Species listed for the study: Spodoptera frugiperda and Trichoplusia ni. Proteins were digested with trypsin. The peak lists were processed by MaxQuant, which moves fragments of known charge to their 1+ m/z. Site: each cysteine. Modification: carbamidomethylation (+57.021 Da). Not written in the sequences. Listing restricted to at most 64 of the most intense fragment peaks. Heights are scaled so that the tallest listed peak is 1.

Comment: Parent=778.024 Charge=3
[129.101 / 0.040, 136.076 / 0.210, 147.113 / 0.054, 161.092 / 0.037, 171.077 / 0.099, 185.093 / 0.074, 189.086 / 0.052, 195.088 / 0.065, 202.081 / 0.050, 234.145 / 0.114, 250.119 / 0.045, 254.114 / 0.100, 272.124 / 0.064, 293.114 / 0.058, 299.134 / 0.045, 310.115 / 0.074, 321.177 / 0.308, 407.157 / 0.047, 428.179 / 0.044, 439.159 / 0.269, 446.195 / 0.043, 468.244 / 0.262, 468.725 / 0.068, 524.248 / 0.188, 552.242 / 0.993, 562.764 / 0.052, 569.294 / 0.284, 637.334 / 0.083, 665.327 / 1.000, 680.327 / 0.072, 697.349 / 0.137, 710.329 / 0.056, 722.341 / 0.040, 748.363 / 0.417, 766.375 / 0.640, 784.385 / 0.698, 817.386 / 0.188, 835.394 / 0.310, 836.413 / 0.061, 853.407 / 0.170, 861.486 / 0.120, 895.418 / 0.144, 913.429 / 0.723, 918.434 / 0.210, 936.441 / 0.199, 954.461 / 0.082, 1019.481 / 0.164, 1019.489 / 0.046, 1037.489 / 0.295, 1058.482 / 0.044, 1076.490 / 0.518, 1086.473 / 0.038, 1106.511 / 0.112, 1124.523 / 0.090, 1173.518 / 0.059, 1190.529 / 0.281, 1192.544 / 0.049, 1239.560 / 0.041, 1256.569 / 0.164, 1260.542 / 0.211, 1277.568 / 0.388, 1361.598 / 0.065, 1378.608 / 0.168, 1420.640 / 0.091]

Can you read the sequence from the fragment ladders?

The precursor ion at m/z 778.024 carries charge 3+, so its neutral mass is 2331.050 Da.

The y ladder begins at 19.018 (water plus a proton) and is read from the C-terminus:
y1 147.113: +128.095 = K
y2 234.145: +87.032 = S
y3 321.177: +87.032 = S
y4 468.244: +147.067 = F
y5 569.294: +101.050 = T
y6 697.349: +128.055 = Q
y7 784.385: +87.036 = S
y8 913.429: +129.044 = E
y9 1076.490: +163.061 = Y
y10 1190.529: +114.039 = N
y11 1277.568: +87.039 = S
y12 1378.608: +101.040 = T
The last y ion falls 953.45 short of MH+, which corresponds to residues left unassigned

b ions in order from the N-terminus, measured from a proton (1.007):
b2 195.088: +194.081 = maybe G + H; order not shown
b3 310.115: +115.027 = D
b4 439.159: +129.044 = E
b5 552.242: +113.083 = L/I
b6 665.327: +113.085 = L/I
b7 766.375: +101.048 = T
b8 853.407: +87.032 = S
b9 954.461: +101.054 = T
b 1256.569: +302.108 = residues left unassigned

Result: <gap 194.081>DELLTSTTSNYESQTFSSK, incomplete where a mass is shown. L is written for L/I.

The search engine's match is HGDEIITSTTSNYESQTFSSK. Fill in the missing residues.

The gap of 194.081 is HG, calculated 194.080.
Total: 2331.050 Da calculated, 2331.050 Da from the precursor.

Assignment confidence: near certain
Assigned peaks: 665.33 b6 | 552.24 b5 | 913.43 y8 | 784.39 y7 | 766.38 b7 | 1076.49 y9 | 748.36 b7-H2O | 1277.57 y11 | 835.39 b8-H2O | 321.18 y3 | 1037.49 b10-H2O | 569.29 y5 | 1190.53 y10 | 439.16 b4 | 468.24 y4 | 1260.54 y11-NH3 | 136.08 immonium Y | 936.44 b9-H2O | 524.25 a5 | 853.41 b8 | 1378.61 y12 | 1256.57 b12 | 895.42 y8-H2O | 697.35 y6 | 234.15 y2 | 171.08 int TS-H2O | 1124.52 b11-H2O | 637.33 a6 | 954.46 b9 | 310.12 b3 | 680.33 y6-NH3 | 468.73 b9-H2O^2 | 195.09 b2 | 1361.60 y12-NH3 | 1173.52 y10-NH3 | 293.11 int YE | 710.33 b13^2 | 147.11 y1 | 562.76 b11-H2O^2 | 189.09 int TS | 202.08 int SN | 407.16 int NYE | 1058.48 y9-H2O | 1239.56 b12-NH3 | 129.10 y1-H2O | 161.09 y3^2